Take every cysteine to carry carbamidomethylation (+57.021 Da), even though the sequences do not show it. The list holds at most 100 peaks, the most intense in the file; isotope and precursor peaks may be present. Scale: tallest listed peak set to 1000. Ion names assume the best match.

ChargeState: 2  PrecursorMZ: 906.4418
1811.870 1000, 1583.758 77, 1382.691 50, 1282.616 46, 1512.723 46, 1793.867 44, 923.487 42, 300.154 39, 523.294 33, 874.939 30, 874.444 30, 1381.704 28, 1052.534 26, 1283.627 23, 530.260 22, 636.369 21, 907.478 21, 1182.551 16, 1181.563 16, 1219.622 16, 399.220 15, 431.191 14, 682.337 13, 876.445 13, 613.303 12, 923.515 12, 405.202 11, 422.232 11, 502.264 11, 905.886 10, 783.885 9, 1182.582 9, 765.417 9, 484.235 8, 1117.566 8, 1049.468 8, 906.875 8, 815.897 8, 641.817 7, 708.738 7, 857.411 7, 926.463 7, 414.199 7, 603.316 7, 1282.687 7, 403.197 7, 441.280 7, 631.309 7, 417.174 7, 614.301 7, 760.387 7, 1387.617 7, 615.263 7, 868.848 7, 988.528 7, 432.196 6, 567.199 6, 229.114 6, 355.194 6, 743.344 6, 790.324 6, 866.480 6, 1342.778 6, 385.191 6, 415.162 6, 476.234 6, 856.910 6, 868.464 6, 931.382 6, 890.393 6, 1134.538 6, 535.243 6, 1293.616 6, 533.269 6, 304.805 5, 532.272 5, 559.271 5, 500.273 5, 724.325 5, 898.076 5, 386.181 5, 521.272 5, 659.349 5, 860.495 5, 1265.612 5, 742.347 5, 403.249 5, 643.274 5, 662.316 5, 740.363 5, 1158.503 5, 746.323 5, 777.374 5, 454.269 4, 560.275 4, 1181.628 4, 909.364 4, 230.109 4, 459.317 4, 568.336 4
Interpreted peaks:
523.294,y4
636.369,y5 +I
765.417,y6 +E
923.487,y8 +GT
1052.534,y9 +E
1181.563,y10 +E
1282.616,y11 +T
641.817,y11(2+)
1381.704,y12 +V
1512.723,y13 +M
1583.758,y14 +A
856.910,y15(2+) +E
229.114,b2 +VE
300.154,b3 +A
431.191,b4 +M
530.260,b5 +V
631.309,b6 +T
988.528,y9-CH4SO
1117.566,y10-CH4SO
1265.612,y11-NH3
682.337,y12-H2O(2+)
783.885,y14-NH3(2+)
613.303,b6-H2O
742.347,b7-H2O
1158.503,b11-H2O
403.197,a4
502.264,a5
603.316,a6
874.444,p-CH4SO(2+)
1811.870,p
432.196,b4 M+1
614.301,b6-H2O M+1
857.411,y15(2+) M+1
874.939,p-CH4SO(2+) M+1
1283.627,y11 M+1
Sequences that fit:
* VEAMVTEEGTEITM(ox)KK (confidence 99%)
Mods: oxidation on M14; Monoisotopic mass: 1810.8693 Da; Backbone bonds with an ion: 11 of 15; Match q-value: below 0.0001; Precursor neutral mass: 1810.869 Da; Stretches of unproven order: G9-T10, T13-K16

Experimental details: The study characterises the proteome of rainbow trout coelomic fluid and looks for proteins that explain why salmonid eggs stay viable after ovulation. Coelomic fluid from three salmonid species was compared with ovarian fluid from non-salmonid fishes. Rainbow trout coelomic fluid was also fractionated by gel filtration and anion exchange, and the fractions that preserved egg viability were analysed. Digest: trypsin. Instrument | timsTOF Pro.